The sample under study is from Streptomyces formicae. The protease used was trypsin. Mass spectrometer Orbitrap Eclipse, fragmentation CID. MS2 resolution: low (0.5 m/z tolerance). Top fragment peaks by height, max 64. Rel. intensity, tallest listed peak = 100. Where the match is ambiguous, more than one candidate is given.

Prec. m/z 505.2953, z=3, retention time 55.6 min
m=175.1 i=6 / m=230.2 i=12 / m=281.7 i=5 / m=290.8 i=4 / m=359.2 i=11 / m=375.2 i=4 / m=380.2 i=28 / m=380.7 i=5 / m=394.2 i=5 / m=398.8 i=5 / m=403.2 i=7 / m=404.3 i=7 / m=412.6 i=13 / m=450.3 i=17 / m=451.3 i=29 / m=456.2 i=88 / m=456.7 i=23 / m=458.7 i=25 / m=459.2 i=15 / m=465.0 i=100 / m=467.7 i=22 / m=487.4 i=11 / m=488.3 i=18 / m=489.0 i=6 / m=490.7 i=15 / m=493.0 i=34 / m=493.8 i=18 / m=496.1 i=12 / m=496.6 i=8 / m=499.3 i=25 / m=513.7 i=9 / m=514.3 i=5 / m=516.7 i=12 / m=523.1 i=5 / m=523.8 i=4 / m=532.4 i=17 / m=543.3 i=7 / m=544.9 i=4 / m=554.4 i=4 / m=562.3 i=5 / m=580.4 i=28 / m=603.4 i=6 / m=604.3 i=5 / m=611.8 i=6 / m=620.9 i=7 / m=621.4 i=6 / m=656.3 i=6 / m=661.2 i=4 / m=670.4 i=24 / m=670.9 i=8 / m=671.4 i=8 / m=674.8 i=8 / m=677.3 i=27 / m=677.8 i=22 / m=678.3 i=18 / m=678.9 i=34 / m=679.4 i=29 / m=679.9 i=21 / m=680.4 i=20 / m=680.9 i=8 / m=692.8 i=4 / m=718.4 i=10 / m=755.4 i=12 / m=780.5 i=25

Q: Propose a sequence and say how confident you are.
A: [TMTpro]-LSVNSEEK[TMTpro] [95%]

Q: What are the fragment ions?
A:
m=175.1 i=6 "unassigned" / m=230.2 i=12 "unassigned" / m=281.7 i=5 "unassigned" / m=290.8 i=4 "unassigned" / m=359.2 i=11 "unassigned" / m=375.2 i=4 "unassigned" / m=380.2 i=28 "unassigned" / m=380.7 i=5 "unassigned" / m=394.2 i=5 "unassigned" / m=398.8 i=5 "y4 2+" / m=403.2 i=7 "b5 2+" / m=404.3 i=7 "unassigned" / m=412.6 i=13 "unassigned" / m=450.3 i=17 "unassigned" / m=451.3 i=29 "y1" / m=456.2 i=88 "y5 2+" / m=456.7 i=23 "unassigned" / m=458.7 i=25 "unassigned" / m=459.2 i=15 "unassigned" / m=465.0 i=100 "unassigned" / m=467.7 i=22 "b6 2+" / m=487.4 i=11 "b2-H2O" / m=488.3 i=18 "unassigned" / m=489.0 i=6 "unassigned" / m=490.7 i=15 "unassigned" / m=493.0 i=34 "unassigned" / m=493.8 i=18 "unassigned" / m=496.1 i=12 "unassigned" / m=496.6 i=8 "unassigned" / m=499.3 i=25 "unassigned" / m=513.7 i=9 "unassigned" / m=514.3 i=5 "unassigned" / m=516.7 i=12 "unassigned" / m=523.1 i=5 "unassigned" / m=523.8 i=4 "unassigned" / m=532.4 i=17 "b7 2+" / m=543.3 i=7 "unassigned" / m=544.9 i=4 "unassigned" / m=554.4 i=4 "unassigned" / m=562.3 i=5 "y2-H2O" / m=580.4 i=28 "y2" / m=603.4 i=6 "unassigned" / m=604.3 i=5 "unassigned" / m=611.8 i=6 "unassigned" / m=620.9 i=7 "unassigned" / m=621.4 i=6 "unassigned" / m=656.3 i=6 "unassigned" / m=661.2 i=4 "unassigned" / m=670.4 i=24 "unassigned" / m=670.9 i=8 "unassigned" / m=671.4 i=8 "unassigned" / m=674.8 i=8 "unassigned" / m=677.3 i=27 "unassigned" / m=677.8 i=22 "unassigned" / m=678.3 i=18 "unassigned" / m=678.9 i=34 "unassigned" / m=679.4 i=29 "unassigned" / m=679.9 i=21 "unassigned" / m=680.4 i=20 "unassigned" / m=680.9 i=8 "unassigned" / m=692.8 i=4 "unassigned" / m=718.4 i=10 "b4" / m=755.4 i=12 "unassigned" / m=780.5 i=25 "unassigned"

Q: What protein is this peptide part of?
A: Putative secreted protein (KY5_2415, A0A291Q7G2), residues 198 to 205.

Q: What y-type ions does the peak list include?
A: y1, y2, y4 and y5.